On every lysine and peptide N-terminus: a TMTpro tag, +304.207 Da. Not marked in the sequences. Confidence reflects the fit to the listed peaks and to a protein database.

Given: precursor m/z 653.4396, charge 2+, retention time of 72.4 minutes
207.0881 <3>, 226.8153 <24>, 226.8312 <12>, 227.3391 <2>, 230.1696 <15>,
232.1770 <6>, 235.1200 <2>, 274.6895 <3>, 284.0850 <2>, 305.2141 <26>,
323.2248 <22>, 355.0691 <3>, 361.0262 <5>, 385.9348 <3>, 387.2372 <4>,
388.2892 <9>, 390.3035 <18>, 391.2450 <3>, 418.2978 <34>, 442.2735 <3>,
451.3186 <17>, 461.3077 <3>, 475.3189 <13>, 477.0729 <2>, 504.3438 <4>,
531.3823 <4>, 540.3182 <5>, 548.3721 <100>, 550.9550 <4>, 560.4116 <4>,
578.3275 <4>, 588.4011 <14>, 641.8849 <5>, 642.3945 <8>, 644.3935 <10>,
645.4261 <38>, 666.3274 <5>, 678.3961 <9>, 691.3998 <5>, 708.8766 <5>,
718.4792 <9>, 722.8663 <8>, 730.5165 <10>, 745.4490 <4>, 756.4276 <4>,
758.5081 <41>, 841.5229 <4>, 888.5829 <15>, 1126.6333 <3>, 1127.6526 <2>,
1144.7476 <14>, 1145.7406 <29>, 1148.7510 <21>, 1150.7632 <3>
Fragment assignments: y1+ +K = 451.3186, y2+ +P = 548.3721, y4+ +GI = 718.4792, y6+ +GL = 888.5829, b1+ +I = 418.2978, b2+ +G = 475.3189, b3+ +L = 588.4011, b4+ +G = 645.4261, b5+ +I = 758.5081, a1+ = 390.3035, a3+ = 560.4116, a5+ = 730.5165, cleaved tag = 305.2141
Best hit: IGLGIPK
Confidence: secure
Also possible: none found
Monoisotopic mass: 1304.8677 Da; Backbone bonds with an ion: 6 of 6; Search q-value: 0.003; Protein match: Exodeoxyribonuclease (exoA, Q6MH85); Protein positions: 83-89

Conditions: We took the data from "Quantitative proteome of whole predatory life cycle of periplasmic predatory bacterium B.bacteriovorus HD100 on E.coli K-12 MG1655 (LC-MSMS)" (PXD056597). Source species: Bdellovibrio bacteriovorus HD100. Conditions of this sample: strain: HD100 and K-12 MG1655; material: cell pellet; genotype: wild type; medium: Ca/HEPES buffer. Digestion was done with trypsin. Data were collected on Orbitrap Fusion Lumos.